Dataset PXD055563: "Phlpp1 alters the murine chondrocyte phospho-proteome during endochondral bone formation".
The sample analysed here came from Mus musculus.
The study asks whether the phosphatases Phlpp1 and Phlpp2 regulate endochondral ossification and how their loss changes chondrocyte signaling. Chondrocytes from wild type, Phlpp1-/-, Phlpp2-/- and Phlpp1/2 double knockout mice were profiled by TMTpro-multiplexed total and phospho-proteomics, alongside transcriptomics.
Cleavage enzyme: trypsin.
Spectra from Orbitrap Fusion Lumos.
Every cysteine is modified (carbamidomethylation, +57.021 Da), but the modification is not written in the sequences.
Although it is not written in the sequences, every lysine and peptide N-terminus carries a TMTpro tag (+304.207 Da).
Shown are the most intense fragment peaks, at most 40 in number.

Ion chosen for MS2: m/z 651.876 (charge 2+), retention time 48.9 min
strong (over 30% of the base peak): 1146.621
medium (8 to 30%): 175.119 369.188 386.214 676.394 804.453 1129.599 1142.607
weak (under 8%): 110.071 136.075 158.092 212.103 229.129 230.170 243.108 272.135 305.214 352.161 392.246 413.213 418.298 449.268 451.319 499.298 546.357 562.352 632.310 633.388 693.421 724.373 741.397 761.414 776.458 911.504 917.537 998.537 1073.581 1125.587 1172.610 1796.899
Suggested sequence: SGLNQIPNR (high)
Elemental formula: C49[13C]7H96N16[15N]2O17; Monoisotopic mass: 1301.7376 Da; Protein: Pre-mRNA-processing-splicing factor 8 (Prpf8, Q99PV0)
Peak assignments:
y1-NH3: 158.092
y1: 175.119
y2-NH3: 272.135
tag ion: 305.214
y3-NH3: 369.188
y3: 386.214
b1: 392.246
int. GLNQ: 413.213
b2: 449.268
y4: 499.298
b3: 562.352
b4: 676.394
y6-NH3: 724.373
y6: 741.397
a5: 776.458
b5: 804.453
y8: 911.504
b6: 917.537